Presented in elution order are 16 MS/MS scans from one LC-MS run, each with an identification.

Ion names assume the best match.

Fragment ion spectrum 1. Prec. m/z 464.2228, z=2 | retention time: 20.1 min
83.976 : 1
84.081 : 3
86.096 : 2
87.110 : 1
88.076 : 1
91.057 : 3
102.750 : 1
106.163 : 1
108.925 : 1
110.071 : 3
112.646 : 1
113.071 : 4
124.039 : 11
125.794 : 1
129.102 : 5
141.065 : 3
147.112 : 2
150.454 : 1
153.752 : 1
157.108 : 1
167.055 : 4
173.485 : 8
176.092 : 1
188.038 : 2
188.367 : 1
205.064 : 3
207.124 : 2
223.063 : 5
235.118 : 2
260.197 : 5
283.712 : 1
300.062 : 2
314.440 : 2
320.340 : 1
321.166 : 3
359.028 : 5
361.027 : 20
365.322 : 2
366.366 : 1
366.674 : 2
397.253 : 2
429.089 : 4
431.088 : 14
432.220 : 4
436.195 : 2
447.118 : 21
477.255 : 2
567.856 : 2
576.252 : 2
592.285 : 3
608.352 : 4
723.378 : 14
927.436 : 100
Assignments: 260.197 = y2+ | 397.253 = y3+ | 608.352 = y6+ | 723.378 = y7+ | 205.064 = b2+ | 141.065 = b2-CH4SO+ | 432.220 = prec-CH4SO++ | 927.436 = prec+ | 84.081 = immonium K-NH3 | 86.096 = immonium L/I | 110.071 = immonium H
Peptide matches:
1. GM(ox)DGGPHKL	probable
PTMs: oxidation on M2; Precursor mass error: +3.3 ppm; Share of listed intensity explained: 49%

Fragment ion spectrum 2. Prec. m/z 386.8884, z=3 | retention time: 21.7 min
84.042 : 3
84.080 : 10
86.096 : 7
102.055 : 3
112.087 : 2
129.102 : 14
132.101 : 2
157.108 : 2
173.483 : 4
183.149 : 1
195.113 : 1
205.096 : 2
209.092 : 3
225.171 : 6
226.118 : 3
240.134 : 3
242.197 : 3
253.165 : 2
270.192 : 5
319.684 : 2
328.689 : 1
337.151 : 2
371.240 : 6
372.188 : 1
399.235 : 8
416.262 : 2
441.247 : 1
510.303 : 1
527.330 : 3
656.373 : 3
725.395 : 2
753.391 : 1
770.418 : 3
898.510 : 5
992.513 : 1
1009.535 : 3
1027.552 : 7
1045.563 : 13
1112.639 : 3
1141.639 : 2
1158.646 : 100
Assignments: 132.101 = y1+ | 270.192 = b2+ | 399.235 = b3+ | 527.330 = b4+ | 656.373 = b5+ | 328.689 = b5++ | 770.418 = b6+ | 898.510 = b7+ | 1027.552 = b8+ | 253.165 = b2-NH3+ | 510.303 = b4-NH3+ | 319.684 = b5-H2O++ | 753.391 = b6-NH3+ | 441.247 = b7-NH3++ | 1009.535 = b8-H2O+ | 242.197 = a2+ | 371.240 = a3+ | 1158.646 = prec+ | 372.188 = internal KEN | 84.080 = immonium K-NH3 | 86.096 = immonium L/I | 102.055 = immonium E | 112.087 = immonium R-NH3
Peptide matches:
1. RLEKENKEL	confident
PTMs: none; Precursor mass error: +2.5 ppm; Share of listed intensity explained: 73%

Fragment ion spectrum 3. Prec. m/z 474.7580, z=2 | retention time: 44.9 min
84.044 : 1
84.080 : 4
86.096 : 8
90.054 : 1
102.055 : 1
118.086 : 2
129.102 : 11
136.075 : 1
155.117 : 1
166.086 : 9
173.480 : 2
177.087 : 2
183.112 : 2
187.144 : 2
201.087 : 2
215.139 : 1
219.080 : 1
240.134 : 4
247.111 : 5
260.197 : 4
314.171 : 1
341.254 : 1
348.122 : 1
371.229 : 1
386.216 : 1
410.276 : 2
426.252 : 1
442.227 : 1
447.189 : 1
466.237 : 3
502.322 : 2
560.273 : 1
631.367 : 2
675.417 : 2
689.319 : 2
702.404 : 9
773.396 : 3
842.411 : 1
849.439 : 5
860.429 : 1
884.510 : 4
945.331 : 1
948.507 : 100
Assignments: 260.197 = y2+ | 502.322 = y4+ | 631.367 = y5+ | 702.404 = y6+ | 849.439 = y7+ | 247.111 = b2+ | 447.189 = b4+ | 560.273 = b5+ | 689.319 = b6+ | 371.229 = y3-H2O+ | 183.112 = b2-CH4SO+ | 466.237 = prec-NH3++ | 948.507 = prec+ | 84.044 = immonium E-H2O | 84.080 = immonium K-NH3 | 86.096 = immonium L/I | 102.055 = immonium E
Peptide matches:
1. VM(ox)AEIEKL	confident
PTMs: oxidation on M2; Precursor mass error: +1.8 ppm; Share of listed intensity explained: 71%

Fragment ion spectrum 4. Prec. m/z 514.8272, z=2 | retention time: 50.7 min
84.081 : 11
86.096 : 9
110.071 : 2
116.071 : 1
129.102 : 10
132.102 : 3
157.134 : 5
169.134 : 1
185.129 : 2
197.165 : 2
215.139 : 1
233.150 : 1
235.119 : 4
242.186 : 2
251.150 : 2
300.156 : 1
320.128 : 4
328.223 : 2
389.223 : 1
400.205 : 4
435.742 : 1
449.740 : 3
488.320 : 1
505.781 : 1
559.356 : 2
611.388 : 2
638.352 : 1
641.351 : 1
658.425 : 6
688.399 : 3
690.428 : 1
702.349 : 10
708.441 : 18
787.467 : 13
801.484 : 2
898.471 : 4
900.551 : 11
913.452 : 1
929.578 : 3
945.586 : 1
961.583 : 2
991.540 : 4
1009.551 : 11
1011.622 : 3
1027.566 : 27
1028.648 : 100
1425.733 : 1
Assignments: 488.320 = y4+ | 658.425 = y6+ | 787.467 = y7+ | 900.551 = y8+ | 242.186 = b2+ | 1028.648 = prec+ | 84.081 = immonium K-NH3 | 86.096 = immonium L/I
Peptide matches:
1. KLEGIITRV	probable
PTMs: none; Precursor mass error: +0.8 ppm; Share of listed intensity explained: 51%

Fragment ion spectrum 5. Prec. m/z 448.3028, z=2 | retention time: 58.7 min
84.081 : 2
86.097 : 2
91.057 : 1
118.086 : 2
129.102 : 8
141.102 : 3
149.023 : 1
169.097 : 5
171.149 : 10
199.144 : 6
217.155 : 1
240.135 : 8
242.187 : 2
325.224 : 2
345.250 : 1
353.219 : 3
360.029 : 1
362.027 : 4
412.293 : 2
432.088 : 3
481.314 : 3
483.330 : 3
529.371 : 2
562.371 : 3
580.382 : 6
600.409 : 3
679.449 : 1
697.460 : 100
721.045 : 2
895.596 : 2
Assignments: 118.086 = y1+ | 217.155 = y2+ | 345.250 = y3+ | 529.371 = y5+ | 600.409 = y6+ | 697.460 = y7+ | 199.144 = b2+ | 679.449 = b7+ | 171.149 = a2+ | 895.596 = prec+ | 141.102 = internal PA-CO | 169.097 = internal PA | 240.135 = internal PAA | 242.187 = internal LK | 353.219 = internal PAAL | 412.293 = internal ALKV | 481.314 = internal PAALK | 580.382 = internal PAALKV | 84.081 = immonium K-NH3 | 86.097 = immonium L/I
Peptide matches:
1. VVPAALKVV	confident
PTMs: none; Precursor mass error: +0.9 ppm; Share of listed intensity explained: 85%

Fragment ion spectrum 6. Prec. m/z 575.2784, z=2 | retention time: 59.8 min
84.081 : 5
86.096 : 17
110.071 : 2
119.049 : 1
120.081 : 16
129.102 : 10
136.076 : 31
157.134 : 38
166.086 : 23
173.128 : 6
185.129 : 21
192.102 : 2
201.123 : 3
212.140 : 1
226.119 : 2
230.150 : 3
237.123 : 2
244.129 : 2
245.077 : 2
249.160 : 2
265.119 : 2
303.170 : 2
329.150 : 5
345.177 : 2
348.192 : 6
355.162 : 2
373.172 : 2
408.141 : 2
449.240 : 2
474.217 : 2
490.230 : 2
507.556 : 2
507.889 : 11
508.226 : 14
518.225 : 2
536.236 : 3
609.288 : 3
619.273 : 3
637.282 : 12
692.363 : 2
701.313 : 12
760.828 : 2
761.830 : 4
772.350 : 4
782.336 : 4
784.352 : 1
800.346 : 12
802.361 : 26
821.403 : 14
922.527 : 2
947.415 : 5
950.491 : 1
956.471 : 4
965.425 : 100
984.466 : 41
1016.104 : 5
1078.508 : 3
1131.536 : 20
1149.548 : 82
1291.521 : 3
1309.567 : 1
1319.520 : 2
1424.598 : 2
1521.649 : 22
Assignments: 166.086 = y1+ | 329.150 = y2+ | 701.313 = y5+ | 802.361 = y6+ | 965.425 = y7+ | 1078.508 = y8+ | 185.129 = b2+ | 348.192 = b3+ | 449.240 = b4+ | 692.363 = b6+ | 821.403 = b7+ | 984.466 = b8+ | 784.352 = y6-H2O+ | 947.415 = y7-H2O+ | 157.134 = a2+ | 956.471 = a8+ | 1149.548 = prec+ | 212.140 = internal TK-H2O | 230.150 = internal TK | 237.123 = internal YT-CO | 244.129 = internal KD | 245.077 = internal DE | 265.119 = internal YT | 345.177 = internal TKD | 355.162 = internal KDE-H2O | 373.172 = internal KDE | 408.141 = internal DEY | 474.217 = internal TKDE | 536.236 = internal KDEY | 84.081 = immonium K-NH3 | 86.096 = immonium L/I | 120.081 = immonium F | 136.076 = immonium Y
Peptide matches:
1. ALYTKDEYF	confident
PTMs: none; Precursor mass error: +2.8 ppm; Share of listed intensity explained: 74%

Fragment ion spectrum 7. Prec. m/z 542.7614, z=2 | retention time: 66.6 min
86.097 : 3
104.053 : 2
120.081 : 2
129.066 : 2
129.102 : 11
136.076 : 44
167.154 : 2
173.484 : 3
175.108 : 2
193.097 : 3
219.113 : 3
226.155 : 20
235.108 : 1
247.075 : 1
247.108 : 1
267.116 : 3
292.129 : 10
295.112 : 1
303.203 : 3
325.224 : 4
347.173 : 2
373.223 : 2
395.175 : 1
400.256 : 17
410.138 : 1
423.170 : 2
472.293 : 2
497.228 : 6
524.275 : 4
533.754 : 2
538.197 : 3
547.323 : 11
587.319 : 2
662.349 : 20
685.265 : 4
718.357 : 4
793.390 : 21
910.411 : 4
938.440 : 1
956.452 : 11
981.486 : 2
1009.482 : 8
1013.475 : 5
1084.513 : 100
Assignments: 175.108 = y2+ | 303.203 = y3+ | 400.256 = y4+ | 547.323 = y5+ | 662.349 = y6+ | 793.390 = y7+ | 956.452 = y8+ | 1013.475 = y9+ | 129.066 = b2+ | 292.129 = b3+ | 423.170 = b4+ | 538.197 = b5+ | 685.265 = b6+ | 910.411 = b8+ | 1009.482 = b9+ | 938.440 = y8-H2O+ | 395.175 = a4+ | 981.486 = a9+ | 533.754 = prec-H2O++ | 1084.513 = prec+ | 226.155 = internal PK | 247.075 = internal MD | 267.116 = internal YM-CO | 295.112 = internal YM | 325.224 = internal PKV | 373.223 = internal FPK | 410.138 = internal YMD | 472.293 = internal FPKV | 104.053 = immonium M | 120.081 = immonium F | 136.076 = immonium Y
Peptide matches:
1. AGYMDFPKVG	confident
PTMs: none; Precursor mass error: +2.1 ppm; Share of listed intensity explained: 87%

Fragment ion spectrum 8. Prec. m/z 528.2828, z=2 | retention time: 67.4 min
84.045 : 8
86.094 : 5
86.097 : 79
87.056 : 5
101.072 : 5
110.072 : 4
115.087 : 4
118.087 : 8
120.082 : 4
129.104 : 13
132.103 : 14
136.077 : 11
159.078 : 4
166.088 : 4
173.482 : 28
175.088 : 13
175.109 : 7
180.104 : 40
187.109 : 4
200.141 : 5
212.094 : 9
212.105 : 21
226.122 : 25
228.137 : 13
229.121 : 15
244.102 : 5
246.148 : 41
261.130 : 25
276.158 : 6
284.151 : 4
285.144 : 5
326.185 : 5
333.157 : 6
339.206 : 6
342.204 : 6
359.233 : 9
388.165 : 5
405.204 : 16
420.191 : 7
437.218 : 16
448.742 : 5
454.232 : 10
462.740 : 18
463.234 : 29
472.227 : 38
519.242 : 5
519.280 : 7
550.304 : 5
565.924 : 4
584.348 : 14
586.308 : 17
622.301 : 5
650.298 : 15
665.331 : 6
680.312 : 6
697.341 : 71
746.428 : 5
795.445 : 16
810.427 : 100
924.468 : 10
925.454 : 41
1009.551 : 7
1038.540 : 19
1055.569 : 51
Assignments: 132.103 = y1+ | 246.148 = y2+ | 359.233 = y3+ | 584.348 = y5+ | 795.445 = y7+ | 261.130 = b2+ | 472.227 = b4+ | 697.341 = b6+ | 810.427 = b7+ | 924.468 = b8+ | 228.137 = y2-H2O+ | 229.121 = y2-NH3+ | 342.204 = y3-NH3+ | 925.454 = y8-NH3+ | 680.312 = b6-NH3+ | 746.428 = b7-CH4SO+ | 519.280 = prec-H2O++ | 1055.569 = prec+ | 212.105 = internal PN | 226.122 = internal PQ | 339.206 = internal PQL | 437.218 = internal PNPQ | 550.304 = internal PNPQL | 84.045 = immonium Q-NH3 | 86.097 = immonium L/I | 87.056 = immonium N | 101.072 = immonium Q
Peptide matches:
1. IM(ox)PNPQLNI	confident
PTMs: oxidation on M2; Precursor mass error: +2.8 ppm; Share of listed intensity explained: 64%

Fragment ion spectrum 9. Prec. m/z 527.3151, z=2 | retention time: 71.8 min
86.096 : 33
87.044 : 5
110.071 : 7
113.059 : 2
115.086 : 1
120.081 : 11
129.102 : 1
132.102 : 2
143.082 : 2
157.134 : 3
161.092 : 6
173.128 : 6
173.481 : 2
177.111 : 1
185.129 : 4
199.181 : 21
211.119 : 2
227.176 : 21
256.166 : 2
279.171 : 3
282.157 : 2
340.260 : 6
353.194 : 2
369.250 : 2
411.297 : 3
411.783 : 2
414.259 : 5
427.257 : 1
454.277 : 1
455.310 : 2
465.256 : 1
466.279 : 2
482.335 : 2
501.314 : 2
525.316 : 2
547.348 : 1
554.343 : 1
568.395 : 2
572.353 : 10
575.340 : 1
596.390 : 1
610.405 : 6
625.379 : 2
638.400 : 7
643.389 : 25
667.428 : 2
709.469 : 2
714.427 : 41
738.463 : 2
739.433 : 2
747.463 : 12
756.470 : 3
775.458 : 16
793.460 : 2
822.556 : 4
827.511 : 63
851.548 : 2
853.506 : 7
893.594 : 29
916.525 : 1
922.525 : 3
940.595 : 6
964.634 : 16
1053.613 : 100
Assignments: 132.102 = y1+ | 279.171 = y2+ | 853.506 = y7+ | 427.257 = y7++ | 454.277 = b4+ | 525.316 = b5+ | 638.400 = b6+ | 775.458 = b7+ | 922.525 = b8+ | 739.433 = y6-NH3+ | 173.128 = a2+ | 610.405 = a6+ | 747.463 = a7+ | 86.096 = immonium L/I | 110.071 = immonium H | 120.081 = immonium F
Peptide matches:
1. SLPRALHFL	confident
PTMs: none; Precursor mass error: +2.4 ppm; Share of listed intensity explained: 22%
Probable second peptide in the scan: LLLAAARLAAA (2+, m/z 527.34): 161.092 = y2+ | 227.176 = b2+ | 340.260 = b3+ | 411.297 = b4+ | 482.335 = b5+ | 501.314 = y5+ | 572.353 = y6+ | 643.389 = y7+ | 709.469 = b7+ | 714.427 = y8+ | 822.556 = b8+ | 827.511 = y9+ | 893.594 = b9+ | 940.595 = y10+ | 964.634 = b10+

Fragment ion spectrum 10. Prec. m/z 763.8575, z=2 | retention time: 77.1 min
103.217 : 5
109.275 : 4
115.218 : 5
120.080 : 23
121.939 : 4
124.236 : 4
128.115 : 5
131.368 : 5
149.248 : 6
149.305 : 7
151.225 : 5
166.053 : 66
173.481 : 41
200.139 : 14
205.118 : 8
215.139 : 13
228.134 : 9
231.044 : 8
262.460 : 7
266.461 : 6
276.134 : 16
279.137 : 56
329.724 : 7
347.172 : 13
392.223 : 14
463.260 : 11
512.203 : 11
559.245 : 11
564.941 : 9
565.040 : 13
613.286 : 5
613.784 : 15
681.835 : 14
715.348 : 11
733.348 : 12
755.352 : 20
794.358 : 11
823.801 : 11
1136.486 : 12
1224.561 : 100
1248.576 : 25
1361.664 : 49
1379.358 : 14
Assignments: 166.053 = y1+ | 279.137 = y2+ | 392.223 = y3+ | 463.260 = y4+ | 794.358 = y7+ | 276.134 = b2+ | 347.172 = b3+ | 733.348 = b7+ | 1248.576 = b12+ | 1361.664 = b13+ | 215.139 = y2-CH4SO+ | 715.348 = b7-H2O+ | 755.352 = prec-NH3++ | 120.080 = immonium F
Peptide matches:
1. FQAEASVEDSALLM(ox)	confident
PTMs: oxidation on M14; Precursor mass error: +2.2 ppm; Share of listed intensity explained: 48%

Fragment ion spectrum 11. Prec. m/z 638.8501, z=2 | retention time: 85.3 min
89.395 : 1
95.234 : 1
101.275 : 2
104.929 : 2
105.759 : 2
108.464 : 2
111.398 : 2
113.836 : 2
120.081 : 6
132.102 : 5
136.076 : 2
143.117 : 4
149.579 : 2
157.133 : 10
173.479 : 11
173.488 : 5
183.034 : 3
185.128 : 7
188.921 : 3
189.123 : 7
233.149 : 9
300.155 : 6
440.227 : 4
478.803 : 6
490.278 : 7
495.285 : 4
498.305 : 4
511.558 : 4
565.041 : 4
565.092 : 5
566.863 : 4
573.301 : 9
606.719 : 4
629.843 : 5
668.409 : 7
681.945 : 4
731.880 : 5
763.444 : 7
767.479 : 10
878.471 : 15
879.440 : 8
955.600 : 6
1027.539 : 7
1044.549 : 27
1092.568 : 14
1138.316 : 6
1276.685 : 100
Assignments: 132.102 = y1+ | 233.149 = y2+ | 763.444 = y6+ | 878.471 = y7+ | 1092.568 = y9+ | 185.128 = b2+ | 300.155 = b3+ | 1044.549 = b9+ | 573.301 = b10++ | 157.133 = a2+ | 629.843 = prec-H2O++ | 1276.685 = prec+ | 120.081 = immonium F
Peptide matches:
1. ALDVDNRFLTL	confident
PTMs: none; Precursor mass error: +2.6 ppm; Share of listed intensity explained: 60%

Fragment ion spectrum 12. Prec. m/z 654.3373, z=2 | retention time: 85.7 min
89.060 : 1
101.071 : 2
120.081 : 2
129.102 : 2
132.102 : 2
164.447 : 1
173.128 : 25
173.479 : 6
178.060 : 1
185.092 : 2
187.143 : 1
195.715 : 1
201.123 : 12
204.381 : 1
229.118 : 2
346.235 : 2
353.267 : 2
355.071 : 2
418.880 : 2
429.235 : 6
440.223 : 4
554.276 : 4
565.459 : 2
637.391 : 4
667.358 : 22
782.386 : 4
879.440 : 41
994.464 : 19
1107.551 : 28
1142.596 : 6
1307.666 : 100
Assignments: 554.276 = y4+ | 667.358 = y5+ | 782.386 = y6+ | 879.440 = y7+ | 440.223 = y7++ | 994.464 = y8+ | 1107.551 = y9+ | 201.123 = b2+ | 429.235 = b4+ | 1142.596 = b10+ | 173.128 = a2+ | 1307.666 = prec+ | 229.118 = internal LD | 120.081 = immonium F
Peptide matches:
1. TVLDPDLRMTF	confident
PTMs: none; Precursor mass error: +0.7 ppm; Share of listed intensity explained: 89%

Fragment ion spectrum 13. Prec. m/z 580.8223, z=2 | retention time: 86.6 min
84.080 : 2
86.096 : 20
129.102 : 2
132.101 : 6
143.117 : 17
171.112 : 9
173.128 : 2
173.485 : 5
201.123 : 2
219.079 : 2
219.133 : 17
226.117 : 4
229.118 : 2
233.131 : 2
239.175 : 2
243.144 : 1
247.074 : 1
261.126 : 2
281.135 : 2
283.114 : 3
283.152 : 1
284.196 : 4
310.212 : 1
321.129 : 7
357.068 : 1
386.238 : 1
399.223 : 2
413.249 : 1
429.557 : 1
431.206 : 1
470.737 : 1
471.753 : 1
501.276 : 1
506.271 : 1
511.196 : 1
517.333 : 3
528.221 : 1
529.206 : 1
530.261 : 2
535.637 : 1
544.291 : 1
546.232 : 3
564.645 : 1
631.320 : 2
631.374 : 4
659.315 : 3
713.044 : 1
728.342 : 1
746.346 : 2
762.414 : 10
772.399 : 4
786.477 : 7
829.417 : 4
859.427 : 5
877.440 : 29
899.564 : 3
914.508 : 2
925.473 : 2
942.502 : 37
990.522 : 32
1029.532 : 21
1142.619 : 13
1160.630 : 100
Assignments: 132.101 = y1+ | 219.133 = y2+ | 517.333 = y5+ | 631.374 = y6+ | 762.414 = y7+ | 877.440 = y8+ | 990.522 = y9+ | 171.112 = b2+ | 284.196 = b3+ | 399.223 = b4+ | 530.261 = b5+ | 772.399 = b7+ | 829.417 = b8+ | 942.502 = b9+ | 471.753 = b9++ | 1029.532 = b10+ | 201.123 = y2-H2O+ | 859.427 = y8-H2O+ | 925.473 = b9-NH3+ | 143.117 = a2+ | 914.508 = a9+ | 1160.630 = prec+ | 219.079 = internal DM-CO | 229.118 = internal LD | 243.144 = internal NK | 247.074 = internal DM | 386.238 = internal KGLS | 413.249 = internal NKGL | 431.206 = internal MNKG | 84.080 = immonium K-NH3 | 86.096 = immonium L/I
Peptide matches:
1. GLLDMNKGLSL	confident
PTMs: none; Precursor mass error: +2.5 ppm; Share of listed intensity explained: 81%

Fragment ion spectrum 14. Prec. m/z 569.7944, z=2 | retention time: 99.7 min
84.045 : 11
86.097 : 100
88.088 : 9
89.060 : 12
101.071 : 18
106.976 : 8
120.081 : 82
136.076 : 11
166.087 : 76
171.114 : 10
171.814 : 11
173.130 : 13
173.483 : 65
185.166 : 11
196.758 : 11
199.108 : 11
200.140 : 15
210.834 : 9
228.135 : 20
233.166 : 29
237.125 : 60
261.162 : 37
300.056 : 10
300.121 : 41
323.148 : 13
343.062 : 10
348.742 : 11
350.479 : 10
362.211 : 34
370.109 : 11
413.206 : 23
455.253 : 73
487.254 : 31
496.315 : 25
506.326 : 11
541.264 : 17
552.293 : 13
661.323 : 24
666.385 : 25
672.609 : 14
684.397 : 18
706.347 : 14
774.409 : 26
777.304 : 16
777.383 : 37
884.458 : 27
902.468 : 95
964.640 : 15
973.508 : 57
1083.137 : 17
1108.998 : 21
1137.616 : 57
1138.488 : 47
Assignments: 166.087 = y1+ | 237.125 = y2+ | 777.383 = y7+ | 261.162 = b2+ | 362.211 = b3+ | 661.323 = b6+ | 774.409 = b7+ | 902.468 = b8+ | 973.508 = b9+ | 884.458 = b8-H2O+ | 233.166 = a2+ | 171.114 = internal TP-CO | 199.108 = internal TP | 300.121 = internal PSD | 413.206 = internal PSDL | 541.264 = internal PSDLQ | 84.045 = immonium Q-NH3 | 86.097 = immonium L/I | 101.071 = immonium Q | 120.081 = immonium F
Peptide matches:
1. FLTPSDLQAF	confident
PTMs: none; Precursor mass error: +3.2 ppm; Share of listed intensity explained: 55%

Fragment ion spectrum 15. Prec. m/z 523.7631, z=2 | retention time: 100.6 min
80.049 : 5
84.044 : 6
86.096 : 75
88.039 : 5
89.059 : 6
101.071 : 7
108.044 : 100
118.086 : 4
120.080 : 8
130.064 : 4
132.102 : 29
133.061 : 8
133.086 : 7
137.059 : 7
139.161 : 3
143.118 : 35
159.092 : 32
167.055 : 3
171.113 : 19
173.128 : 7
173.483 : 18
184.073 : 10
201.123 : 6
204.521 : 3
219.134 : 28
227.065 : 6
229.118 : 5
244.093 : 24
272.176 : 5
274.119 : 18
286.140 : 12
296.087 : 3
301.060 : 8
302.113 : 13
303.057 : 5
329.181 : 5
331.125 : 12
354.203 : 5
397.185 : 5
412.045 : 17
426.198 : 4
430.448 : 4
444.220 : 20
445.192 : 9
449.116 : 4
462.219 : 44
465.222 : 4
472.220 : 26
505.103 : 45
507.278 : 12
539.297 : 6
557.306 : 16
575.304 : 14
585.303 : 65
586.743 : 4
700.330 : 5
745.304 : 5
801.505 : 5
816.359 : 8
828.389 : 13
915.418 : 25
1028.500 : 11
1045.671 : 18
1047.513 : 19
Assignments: 132.102 = y1+ | 219.134 = y2+ | 462.219 = y4+ | 575.304 = y5+ | 171.113 = b2+ | 286.140 = b3+ | 472.220 = b4+ | 585.303 = b5+ | 700.330 = b6+ | 828.389 = b7+ | 915.418 = b8+ | 201.123 = y2-H2O+ | 329.181 = y3-H2O+ | 445.192 = y4-NH3+ | 143.118 = a2+ | 557.306 = a5+ | 229.118 = internal LD | 244.093 = internal DQ | 274.119 = internal DW-CO | 302.113 = internal DW | 331.125 = internal DQS | 84.044 = immonium Q-NH3 | 86.096 = immonium L/I | 88.039 = immonium D | 101.071 = immonium Q | 159.092 = immonium W
Peptide matches:
1. GLDWIDQSL	confident
PTMs: none; Precursor mass error: +3.5 ppm; Share of listed intensity explained: 57%

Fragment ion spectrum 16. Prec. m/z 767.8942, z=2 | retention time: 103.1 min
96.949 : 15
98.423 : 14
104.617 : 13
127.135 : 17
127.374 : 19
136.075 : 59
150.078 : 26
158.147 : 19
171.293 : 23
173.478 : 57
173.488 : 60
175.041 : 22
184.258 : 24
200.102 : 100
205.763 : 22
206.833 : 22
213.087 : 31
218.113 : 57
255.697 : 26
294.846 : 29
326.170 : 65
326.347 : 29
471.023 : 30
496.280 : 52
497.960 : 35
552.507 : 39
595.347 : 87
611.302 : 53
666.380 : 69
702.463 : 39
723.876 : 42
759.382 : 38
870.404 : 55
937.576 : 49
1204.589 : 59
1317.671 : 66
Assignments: 218.113 = y2+ | 496.280 = b5+ | 595.347 = b6+ | 666.380 = b7+ | 1204.589 = b11+ | 1317.671 = b12+ | 200.102 = y2-H2O+ | 759.382 = prec-NH3++ | 326.170 = internal LPD | 611.302 = internal PDLVAD | 136.075 = immonium Y
Peptide matches:
1. GLPDLVADPYYIQA	probable
PTMs: none; Precursor mass error: +1.5 ppm; Share of listed intensity explained: 48%

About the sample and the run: Taxon: Homo sapiens. The study characterises the HLA class I immunopeptidome of an Ewing sarcoma cell line expressing HLA-A*02:01 to find presented epitopes of the tumour-associated antigen LOXHD1. Cells were analysed before and after interferon gamma exposure, and the eluted peptides were fractionated into pools before LC-MS. Sample conditions: run type: fraction series; strain: SK-N-MC expressing HLA-A*02:01; material: cells; health: Ewing sarcoma; treatment: untreated; extract: HLA class I peptides (bb7.2 immunoprecipitation); fraction: 1. No protease digestion was performed before the peptides were measured. Measured on Orbitrap Fusion.